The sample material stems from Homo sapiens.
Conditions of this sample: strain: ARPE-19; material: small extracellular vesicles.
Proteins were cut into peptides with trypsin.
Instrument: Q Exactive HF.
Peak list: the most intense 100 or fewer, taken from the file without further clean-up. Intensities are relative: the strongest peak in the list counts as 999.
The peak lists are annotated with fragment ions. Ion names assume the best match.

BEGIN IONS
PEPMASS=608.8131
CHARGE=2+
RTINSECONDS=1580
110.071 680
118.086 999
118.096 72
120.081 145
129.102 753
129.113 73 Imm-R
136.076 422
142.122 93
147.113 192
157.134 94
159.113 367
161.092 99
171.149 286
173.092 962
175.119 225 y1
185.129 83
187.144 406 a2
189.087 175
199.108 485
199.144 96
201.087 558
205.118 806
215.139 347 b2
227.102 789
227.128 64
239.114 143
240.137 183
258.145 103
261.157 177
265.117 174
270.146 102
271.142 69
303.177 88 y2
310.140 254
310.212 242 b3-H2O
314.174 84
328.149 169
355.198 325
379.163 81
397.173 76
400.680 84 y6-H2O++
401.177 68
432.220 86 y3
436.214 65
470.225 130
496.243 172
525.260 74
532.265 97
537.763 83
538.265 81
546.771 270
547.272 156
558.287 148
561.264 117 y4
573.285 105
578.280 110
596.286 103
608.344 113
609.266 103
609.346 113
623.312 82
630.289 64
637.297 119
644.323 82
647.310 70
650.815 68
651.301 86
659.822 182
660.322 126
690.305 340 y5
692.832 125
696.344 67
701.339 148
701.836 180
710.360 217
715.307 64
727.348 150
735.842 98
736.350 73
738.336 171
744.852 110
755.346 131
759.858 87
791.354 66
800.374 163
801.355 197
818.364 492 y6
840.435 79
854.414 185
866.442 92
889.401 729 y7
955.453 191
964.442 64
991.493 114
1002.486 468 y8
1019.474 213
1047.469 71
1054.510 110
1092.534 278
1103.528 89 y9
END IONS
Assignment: LTLAQEEEQR
Match confidence: secure, 99%
Modifications: none | Monoisotopic mass: 1215.6095 Da | Cleavages seen: 9 of 9 | Protein match: EvC complex member EVC (EVC, P57679) | Order not fixed by the main ion series: none